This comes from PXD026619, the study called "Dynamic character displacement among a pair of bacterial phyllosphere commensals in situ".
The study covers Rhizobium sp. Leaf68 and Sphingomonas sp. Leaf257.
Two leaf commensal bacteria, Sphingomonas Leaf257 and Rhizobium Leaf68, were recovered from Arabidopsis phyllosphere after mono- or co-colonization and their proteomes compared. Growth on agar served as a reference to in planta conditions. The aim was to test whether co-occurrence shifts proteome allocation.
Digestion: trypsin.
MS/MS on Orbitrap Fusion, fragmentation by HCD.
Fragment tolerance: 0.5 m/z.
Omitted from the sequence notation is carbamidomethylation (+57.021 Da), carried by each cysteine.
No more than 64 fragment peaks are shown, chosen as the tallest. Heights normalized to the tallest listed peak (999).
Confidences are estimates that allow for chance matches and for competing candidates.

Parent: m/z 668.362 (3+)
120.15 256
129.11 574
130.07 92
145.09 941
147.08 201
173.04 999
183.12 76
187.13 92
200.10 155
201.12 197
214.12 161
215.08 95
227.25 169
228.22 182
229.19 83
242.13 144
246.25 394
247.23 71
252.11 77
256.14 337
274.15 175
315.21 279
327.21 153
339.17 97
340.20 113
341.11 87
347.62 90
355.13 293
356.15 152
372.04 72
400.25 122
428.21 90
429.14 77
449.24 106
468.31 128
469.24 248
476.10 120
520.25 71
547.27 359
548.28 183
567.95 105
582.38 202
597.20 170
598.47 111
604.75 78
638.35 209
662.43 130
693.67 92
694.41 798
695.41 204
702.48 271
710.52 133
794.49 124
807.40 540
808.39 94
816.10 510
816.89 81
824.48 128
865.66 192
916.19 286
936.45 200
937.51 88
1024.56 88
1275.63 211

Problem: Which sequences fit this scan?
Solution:
#1 TATVNLKPELEIFADDVK (0.99)

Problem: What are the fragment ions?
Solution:
mz,ion
173.04,b2
145.09,a2
694.41,y6
129.11,y1-18
807.40,y7
816.10,y14^2
246.25,y2
547.27,y5
256.14,b3-18
355.13,b4-18
916.19,y16^2
702.48,y12^2
120.15,imm F
1275.63,y11
638.35,y11^2
695.41,y6 isotope
582.38,b6-18
147.08,y1
936.45,y8
865.66,y15^2
228.22,y2-18
274.15,b3
662.43,p-18^3
476.10,y4
808.39,y7 isotope
347.62,y6^2
937.51,y8 isotope

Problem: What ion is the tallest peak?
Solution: You are looking at b2 at m/z 173.04, which corresponds to the first 2 residues (TA), charge 1+.

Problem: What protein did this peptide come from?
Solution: SufD family Fe-S cluster assembly protein (HKX05_17330, A0A7Y7UQR1, Sphingomonas sanguinis), residues 277 to 294 (shared; other genes: 5).

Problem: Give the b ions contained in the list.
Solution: b2 and b3.